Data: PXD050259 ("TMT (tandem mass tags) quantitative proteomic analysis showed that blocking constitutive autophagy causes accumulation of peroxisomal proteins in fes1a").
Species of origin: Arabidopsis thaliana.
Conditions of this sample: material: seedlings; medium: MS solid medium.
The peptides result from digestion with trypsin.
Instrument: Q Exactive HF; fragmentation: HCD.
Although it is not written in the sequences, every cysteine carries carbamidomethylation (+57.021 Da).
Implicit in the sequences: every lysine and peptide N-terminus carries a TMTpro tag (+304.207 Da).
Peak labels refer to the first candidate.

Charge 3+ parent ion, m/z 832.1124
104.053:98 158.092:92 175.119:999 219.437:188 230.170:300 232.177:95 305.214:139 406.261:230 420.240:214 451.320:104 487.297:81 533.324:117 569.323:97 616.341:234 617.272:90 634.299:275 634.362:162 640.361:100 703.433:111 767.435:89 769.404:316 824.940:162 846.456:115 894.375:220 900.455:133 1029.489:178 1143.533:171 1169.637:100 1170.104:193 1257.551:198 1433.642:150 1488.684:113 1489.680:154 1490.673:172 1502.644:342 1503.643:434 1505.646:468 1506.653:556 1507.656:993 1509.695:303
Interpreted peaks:
* 175.119 = y1 +R
* 487.297 = y4 +ALQ
* 616.341 = y5 +E
* 767.435 = y10++
* 824.940 = y11++ +D
* 420.240 = b1 +D
* 533.324 = b2 +I
* 846.456 = b5 +TPD
* 158.092 = y1-NH3
* 305.214 = whole tag
First choice: DITPDDKQELDEALQR
Estimated confidence: 99%
Molecular formula: C94[13C]14H178N24[15N]4O38
Error: -2.2 ppm
Share of listed intensity explained: 24%
Cleavages seen: 7 of 15
Neutral mass: 2493.315 Da
Stretches of unproven order: T3-D5, K7-D11, A13-Q15
Apparently also in the isolation window: TYAEMENVMDR/2 at m/z 831.89, with b2 569.323, y5 634.299, b3 640.361, b4 769.404, y7 894.375, b6 1029.489, b7 1143.533